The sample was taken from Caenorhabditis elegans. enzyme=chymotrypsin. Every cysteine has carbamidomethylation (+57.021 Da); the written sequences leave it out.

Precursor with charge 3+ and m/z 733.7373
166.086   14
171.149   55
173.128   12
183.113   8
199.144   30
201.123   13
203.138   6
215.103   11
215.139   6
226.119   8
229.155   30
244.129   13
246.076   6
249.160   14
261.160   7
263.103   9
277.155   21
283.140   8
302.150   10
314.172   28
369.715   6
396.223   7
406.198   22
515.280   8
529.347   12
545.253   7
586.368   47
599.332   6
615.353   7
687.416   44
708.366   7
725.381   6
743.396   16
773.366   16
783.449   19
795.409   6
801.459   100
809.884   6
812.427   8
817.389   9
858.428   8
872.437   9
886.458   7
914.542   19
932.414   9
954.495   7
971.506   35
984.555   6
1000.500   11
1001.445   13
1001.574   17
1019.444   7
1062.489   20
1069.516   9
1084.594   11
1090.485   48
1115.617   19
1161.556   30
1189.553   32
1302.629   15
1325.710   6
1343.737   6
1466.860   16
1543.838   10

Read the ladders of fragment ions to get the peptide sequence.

Precursor m/z 733.7373, charge 3+, neutral mass 2198.190 Da.

Start at 19.018 (water plus a proton) and follow the y series from the C-terminus:
y2 203.138: +184.120 = a gap that could be A + L/I
y 529.347: +326.209 = residues not identified by this step
y 586.368: +57.021 = G
y 687.416: +101.048 = T
y 801.459: +114.043 = N
y 914.542: +113.083 = L/I
y 1001.574: +87.032 = S
y 1115.617: +114.043 = N
y 1343.737: +228.120 = a gap that could be D + L/I, or E + V
y 1543.838: +200.101 = a gap that could be L/I + S, or T + V
From the last y ion to the whole peptide (MH+): 655.36 = residues not identified by this step

Here is the b series, read from the N-terminus and starting from a proton (1.007):
b2 199.144: +198.137 = perhaps V + V
b3 314.172: +115.028 = D
b 743.396: +429.224 = residues not identified by this step
b 971.506: +228.110 = a gap that could be D + L/I, or E + V, or M + P
b 1084.594: +113.088 = L/I

Between the cleavages of b 314.172 and y 1543.838, by the precursor mass: 342.19 = a gap that could be R + W
Between the cleavages of b 743.396 and y 1543.838, by the precursor mass: 87.03 = S
Between the cleavages of b 743.396 and y 1343.737, by the precursor mass: 113.07 = L/I
Between the cleavages of b 971.506 and y 1343.737, by the precursor mass: 115.04 = D

These singly charged ions give only part of the sequence: <gap 198.137>D<gap 342.19>SLDLNSLNTG<gap 326.209><gap 184.120>. Mass does not tell L from I, so L stands for either.

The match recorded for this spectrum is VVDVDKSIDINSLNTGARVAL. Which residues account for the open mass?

Gap 198.137 -> VV (198.137)
Gap 342.19 -> VDK (342.190)
Gap 326.209 -> ARV (326.207)
Gap 184.120 -> AL (184.121)
The peptide's calculated mass is 2198.191 Da.

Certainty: almost certain, 99%
Explained peaks:
a2+ 171.149
internal SI-CO 173.128
internal SI-H2O 183.113
b2+ 199.144
internal SI 201.123
y2+ 203.138
internal VD 215.103
internal DK 244.129
b3+ 314.172
y5+ 529.347
y6+ 586.368
y7+ 687.416
b7-H2O+ 725.381
b7+ 743.396
y8-H2O+ 783.449
y8+ 801.459
y9+ 914.542
b9+ 971.506
y10-NH3+ 984.555
y10+ 1001.574
b10+ 1084.594
y11+ 1115.617
y13-H2O+ 1325.710
y13+ 1343.737
y15+ 1543.838